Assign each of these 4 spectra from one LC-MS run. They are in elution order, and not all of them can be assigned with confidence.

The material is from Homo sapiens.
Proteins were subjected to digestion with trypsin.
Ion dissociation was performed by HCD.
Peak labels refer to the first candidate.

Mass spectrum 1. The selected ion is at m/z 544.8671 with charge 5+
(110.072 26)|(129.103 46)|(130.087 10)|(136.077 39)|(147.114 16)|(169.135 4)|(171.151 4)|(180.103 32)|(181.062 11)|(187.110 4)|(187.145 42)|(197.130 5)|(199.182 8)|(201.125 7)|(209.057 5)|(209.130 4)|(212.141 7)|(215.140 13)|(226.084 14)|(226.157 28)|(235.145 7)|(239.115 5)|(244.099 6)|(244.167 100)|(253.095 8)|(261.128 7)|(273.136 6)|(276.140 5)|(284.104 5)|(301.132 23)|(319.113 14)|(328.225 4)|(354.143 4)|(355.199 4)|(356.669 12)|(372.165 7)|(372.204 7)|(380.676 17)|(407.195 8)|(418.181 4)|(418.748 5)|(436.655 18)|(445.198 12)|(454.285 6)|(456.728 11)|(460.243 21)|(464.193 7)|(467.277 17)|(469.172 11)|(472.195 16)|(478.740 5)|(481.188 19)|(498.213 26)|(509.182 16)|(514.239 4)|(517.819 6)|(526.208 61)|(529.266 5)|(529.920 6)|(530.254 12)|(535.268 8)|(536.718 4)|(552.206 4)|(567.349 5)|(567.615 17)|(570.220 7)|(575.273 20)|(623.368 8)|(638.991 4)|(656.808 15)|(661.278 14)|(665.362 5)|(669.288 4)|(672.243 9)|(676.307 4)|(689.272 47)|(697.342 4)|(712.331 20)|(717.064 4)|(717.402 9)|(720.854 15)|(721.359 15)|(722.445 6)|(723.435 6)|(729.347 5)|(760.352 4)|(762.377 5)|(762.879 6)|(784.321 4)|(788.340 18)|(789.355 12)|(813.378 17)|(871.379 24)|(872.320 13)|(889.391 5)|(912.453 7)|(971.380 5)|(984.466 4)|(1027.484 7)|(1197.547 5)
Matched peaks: y1 +K = 147.114, y2 +P = 244.167, y3^2 +E = 187.110, y4 +S = 460.243, y5 +D = 575.273, y6 +H = 712.331, y6^2 = 356.669, y7 +T = 813.378, y7^2 = 407.195, y8 +V = 912.453, y8^2 = 456.728, y9 +D = 1027.484, y9^2 = 514.239, y12^2 +GEV = 656.808, y13^2 +K = 720.854, y14^3 +M[+15.9949] = 529.920, y15^3 +L = 567.615, y17^3 +TI = 638.991, b2 +EN = 244.099, b5^2 +YHY = 354.143, y1-H2O = 129.103, y1-NH3 = 130.087, y2-H2O = 226.157, y3-H2O = 355.199, b2-H2O = 226.084, b4-H2O = 526.208, b5-H2O = 689.272, b6-H2O = 788.340, b7-H2O = 889.391, b7-H2O^2 = 445.198, int. TI-CO = 187.145, int. TI-H2O = 197.130, int. VT = 201.125, int. TI = 215.140, int. TH = 239.115, int. HD = 253.095, int. LM[+15.9949] = 261.128, int. YH-CO = 273.136, int. M[+15.9949]K = 276.140, int. YH = 301.132, int. TIL = 328.225, int. YHY = 464.193, int. HDSE = 469.172, H immonium = 110.072, Y immonium = 136.077, y14^3 iso1 = 530.254, y13^2 iso1 = 721.359
Ranked matches:
  ENYHYVTILM[+15.9949]KGEVDVTHDSEPK (0.99)
Molecular formula: C119H182N30O41S | Error: +7.0 ppm | Matched intensity: 63% | Cleavages seen: 16 of 22 | Protein match: Nucleotide triphosphate diphosphatase NUDT15 (NUDT15, Q9NV35) | Species: Homo sapiens | Observed mass: 2719.299 Da | Residues whose order the peaks leave open: E1-N2, Y3-Y5, T7-I8, G12-V14

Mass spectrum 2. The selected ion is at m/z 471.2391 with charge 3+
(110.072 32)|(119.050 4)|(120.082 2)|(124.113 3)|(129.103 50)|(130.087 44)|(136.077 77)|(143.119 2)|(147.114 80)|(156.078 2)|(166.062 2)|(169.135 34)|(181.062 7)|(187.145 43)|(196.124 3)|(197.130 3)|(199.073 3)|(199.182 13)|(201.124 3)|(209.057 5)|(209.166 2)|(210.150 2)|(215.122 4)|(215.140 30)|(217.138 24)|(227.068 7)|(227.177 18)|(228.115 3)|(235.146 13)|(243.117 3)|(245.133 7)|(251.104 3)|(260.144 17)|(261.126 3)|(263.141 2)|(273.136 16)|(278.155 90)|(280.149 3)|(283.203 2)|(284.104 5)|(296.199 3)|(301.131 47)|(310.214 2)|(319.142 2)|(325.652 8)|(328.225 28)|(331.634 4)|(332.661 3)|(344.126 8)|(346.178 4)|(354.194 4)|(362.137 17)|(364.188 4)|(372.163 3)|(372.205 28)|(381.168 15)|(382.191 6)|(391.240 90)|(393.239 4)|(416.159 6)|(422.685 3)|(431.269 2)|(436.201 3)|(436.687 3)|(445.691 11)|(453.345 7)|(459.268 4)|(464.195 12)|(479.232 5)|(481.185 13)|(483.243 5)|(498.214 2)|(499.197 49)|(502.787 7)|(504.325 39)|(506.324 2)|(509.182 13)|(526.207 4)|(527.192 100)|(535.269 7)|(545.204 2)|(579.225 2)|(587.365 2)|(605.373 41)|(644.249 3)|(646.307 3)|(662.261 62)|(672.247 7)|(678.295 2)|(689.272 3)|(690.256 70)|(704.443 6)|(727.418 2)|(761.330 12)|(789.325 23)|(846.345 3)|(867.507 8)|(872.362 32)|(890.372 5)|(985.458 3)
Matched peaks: y1 +K = 147.114, y2 +M = 278.155, y3 +L = 391.240, y3^2 = 196.124, y4 +I = 504.325, y5 +T = 605.373, y6 +V = 704.443, y7 +Y = 867.507, y8^2 +H = 502.787, b4 = 545.204, y1-H2O = 129.103, y1-NH3 = 130.087, y2-H2O = 260.144, y2-NH3 = 261.126, y5-H2O = 587.365, b2-H2O = 227.068, b4-H2O = 527.192, b5-H2O = 690.256, b6-H2O = 789.325, b7-H2O = 890.372, b7-H2O^2 = 445.691, int. TI-CO = 187.145, int. TI-H2O = 197.130, int. IL-CO = 199.182, int. VT = 201.124, int. TI = 215.140, int. LM-CO = 217.138, int. IL = 227.177, int. YV-CO = 235.146, int. LM = 245.133, int. YV = 263.141, int. YH-CO = 273.136, int. YH = 301.131, int. TIL-H2O = 310.214, int. TIL = 328.225, int. YVT-H2O = 346.178, int. YVT = 364.188, int. N[+0.9840]YH = 416.159, int. TILM = 459.268, int. YHY = 464.195, int. N[+0.9840]YHY = 579.225, H immonium = 110.072, Y immonium = 136.077
Ranked matches:
  EN[+0.9840]YHYVTILMK (0.99)
Molecular formula: C65H98N14O19S | Error: +7.2 ppm | Matched intensity: 71% | Cleavages seen: 8 of 10 | Protein match: Nucleotide triphosphate diphosphatase NUDT15 (NUDT15, Q9NV35) | Species: Homo sapiens | Observed mass: 1410.695 Da | Residues whose order the peaks leave open: E1-Y3

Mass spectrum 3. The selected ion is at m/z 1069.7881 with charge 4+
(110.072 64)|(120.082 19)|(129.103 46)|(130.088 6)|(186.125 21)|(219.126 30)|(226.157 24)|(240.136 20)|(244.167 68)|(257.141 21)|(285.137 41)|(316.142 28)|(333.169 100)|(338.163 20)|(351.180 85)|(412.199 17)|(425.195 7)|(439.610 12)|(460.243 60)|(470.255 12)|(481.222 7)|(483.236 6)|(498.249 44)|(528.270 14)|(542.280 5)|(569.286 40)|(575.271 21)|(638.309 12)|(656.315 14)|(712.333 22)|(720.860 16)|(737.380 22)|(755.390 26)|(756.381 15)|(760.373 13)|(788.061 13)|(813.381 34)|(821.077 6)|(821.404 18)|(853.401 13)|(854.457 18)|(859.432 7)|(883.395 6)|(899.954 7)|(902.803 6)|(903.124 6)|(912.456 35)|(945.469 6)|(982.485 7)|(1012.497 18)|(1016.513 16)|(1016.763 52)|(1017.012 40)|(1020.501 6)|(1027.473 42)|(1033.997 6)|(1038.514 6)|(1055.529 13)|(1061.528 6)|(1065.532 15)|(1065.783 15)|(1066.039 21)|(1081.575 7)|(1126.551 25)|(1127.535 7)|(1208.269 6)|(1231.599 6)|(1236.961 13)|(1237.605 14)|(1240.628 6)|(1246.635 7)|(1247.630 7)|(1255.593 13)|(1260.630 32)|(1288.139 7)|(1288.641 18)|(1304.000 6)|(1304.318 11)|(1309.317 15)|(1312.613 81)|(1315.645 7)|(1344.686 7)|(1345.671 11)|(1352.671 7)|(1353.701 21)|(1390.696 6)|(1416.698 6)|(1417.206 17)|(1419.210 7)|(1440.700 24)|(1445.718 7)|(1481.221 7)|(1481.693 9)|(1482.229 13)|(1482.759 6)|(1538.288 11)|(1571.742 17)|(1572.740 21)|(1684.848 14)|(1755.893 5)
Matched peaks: y2 +PK = 244.167, y4 +SE = 460.243, y5 +D = 575.271, y6 +H = 712.333, y7 +T = 813.381, y8 +V = 912.456, y9 +D = 1027.473, y10 +V = 1126.551, y11 +E = 1255.593, y12 +G = 1312.613, y13 +K = 1440.700, y13^2 = 720.860, y14 +M = 1571.742, y15 +L = 1684.848, y21^3 = 821.077, y22^2 +N = 1288.139, y23^2 +E = 1352.671, y24^2 +K = 1416.698, y25^2 +E = 1481.221, y34^3 = 1309.317, y35^4 +H = 1016.513, b3 +NVH = 351.180, b4 +F = 498.249, b5 +A = 569.286, b6 +S = 656.315, b7 +V = 755.390, b8 +V = 854.457, b10 +NS = 1055.529, b10^2 = 528.270, b19^3 = 760.373, b25^2 = 1482.759, y1-H2O = 129.103, y1-NH3 = 130.088, y2-H2O = 226.157, b3-H2O = 333.169, b4-NH3 = 481.222, b6-H2O = 638.309, b7-H2O = 737.380, b10-NH3 = 1038.514, b16-NH3^2 = 899.954, b21-NH3^2 = 1231.599, b23-NH3^2 = 1344.686, a2 = 186.125, a4 = 470.255, precursor-NH3^4 = 1065.532, int. HF-CO = 257.141, int. HF = 285.137, H immonium = 110.072, F immonium = 120.082, y35^4 iso1 = 1016.763, y35^4 iso2 = 1017.012, precursor-NH3^4 iso1 = 1065.783, precursor-NH3^4 iso2 = 1066.039, y22^2 iso1 = 1288.641, y24^2 iso1 = 1417.206, y14 iso1 = 1572.740
Ranked matches:
  NVHFASVVNSFIEKENYHYVTILMKGEVDVTHDSEPK (0.99)
Molecular formula: C192H291N49O60S | Error: +6.7 ppm | Matched intensity: 74% | Cleavages seen: 27 of 36 | Protein match: Nucleotide triphosphate diphosphatase NUDT15 (NUDT15, Q9NV35) | Species: Homo sapiens | Observed mass: 4275.123 Da | Residues whose order the peaks leave open: N1-V2, N9-S10, F11-I12, Y17-Y19, V20-I22, S34-E35, P36-K37

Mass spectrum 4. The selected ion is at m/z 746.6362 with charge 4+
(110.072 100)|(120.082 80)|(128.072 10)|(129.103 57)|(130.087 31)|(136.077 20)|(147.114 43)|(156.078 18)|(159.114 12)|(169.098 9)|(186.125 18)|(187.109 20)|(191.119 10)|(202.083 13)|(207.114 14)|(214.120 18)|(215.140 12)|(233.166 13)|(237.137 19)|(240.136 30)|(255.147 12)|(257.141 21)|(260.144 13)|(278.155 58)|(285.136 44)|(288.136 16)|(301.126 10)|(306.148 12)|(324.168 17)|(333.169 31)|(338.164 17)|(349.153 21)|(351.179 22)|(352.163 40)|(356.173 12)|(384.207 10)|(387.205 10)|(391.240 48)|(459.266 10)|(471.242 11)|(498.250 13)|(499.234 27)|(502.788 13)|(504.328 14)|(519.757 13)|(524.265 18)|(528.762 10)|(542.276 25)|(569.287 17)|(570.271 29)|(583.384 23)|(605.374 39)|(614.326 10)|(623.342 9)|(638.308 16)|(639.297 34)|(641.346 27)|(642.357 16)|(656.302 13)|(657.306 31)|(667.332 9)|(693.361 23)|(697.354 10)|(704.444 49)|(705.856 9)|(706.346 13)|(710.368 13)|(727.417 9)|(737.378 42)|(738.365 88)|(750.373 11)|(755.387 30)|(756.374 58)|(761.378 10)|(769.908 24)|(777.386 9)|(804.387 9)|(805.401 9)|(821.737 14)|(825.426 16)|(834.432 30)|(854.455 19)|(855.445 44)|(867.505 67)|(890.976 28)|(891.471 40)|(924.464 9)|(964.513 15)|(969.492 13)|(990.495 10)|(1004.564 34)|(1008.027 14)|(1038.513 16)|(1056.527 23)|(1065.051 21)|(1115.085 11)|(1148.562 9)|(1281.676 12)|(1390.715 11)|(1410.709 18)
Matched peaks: y1 +K = 147.114, y2 +M = 278.155, y3 +L = 391.240, y4 +I = 504.328, y5 +T = 605.374, y6 +V = 704.444, y7 +Y = 867.505, y8 +H = 1004.564, y8^2 = 502.788, y10 +NY = 1281.676, y10^2 = 641.346, y11 +E = 1410.709, y11^2 = 705.856, y12^2 +K = 769.908, y13^2 +E = 834.432, y14^2 +I = 890.976, y15^2 +F = 964.513, y16^2 +S = 1008.027, y17^2 +N = 1065.051, y17^3 = 710.368, b3 +N[+0.9840]VH = 352.163, b4 +F = 499.234, b5 +A = 570.271, b6 +S = 657.306, b7 +V = 756.374, b8 +V = 855.445, b9 +N = 969.492, b10 +S = 1056.527, b10^2 = 528.762, b17^2 = 990.495, b18^3 +H = 706.346, y1-H2O = 129.103, y1-NH3 = 130.087, y2-H2O = 260.144, y11-NH3^2 = 697.354, y13-H2O^2 = 825.426, b6-H2O = 639.297, b7-H2O = 738.365, b10-H2O = 1038.513, b10-H2O^2 = 519.757, a2 = 187.109, a3 = 324.168, a4 = 471.242, a5 = 542.276, int. VN-CO = 186.125, int. NS = 202.083, int. VN = 214.120, int. TI = 215.140, int. VH = 237.137, int. HF-CO = 257.141, int. HF = 285.136, int. FAS-H2O = 288.136, int. FAS = 306.148, int. NSF = 349.153, int. HFA = 356.173, int. VHF = 384.207, int. TILM = 459.266, H immonium = 110.072, F immonium = 120.082, Y immonium = 136.077, y14^2 iso1 = 891.471
Ranked matches:
  N[+0.9840]VHFASVVNSFIEKENYHYVTILMK (0.80)
  NVHFASVVN[+0.9840]SFIEKENYHYVTILMK (0.15)
Protein match: Nucleotide triphosphate diphosphatase NUDT15 (NUDT15, Q9NV35) | Species: Homo sapiens | Observed mass: 2982.516 Da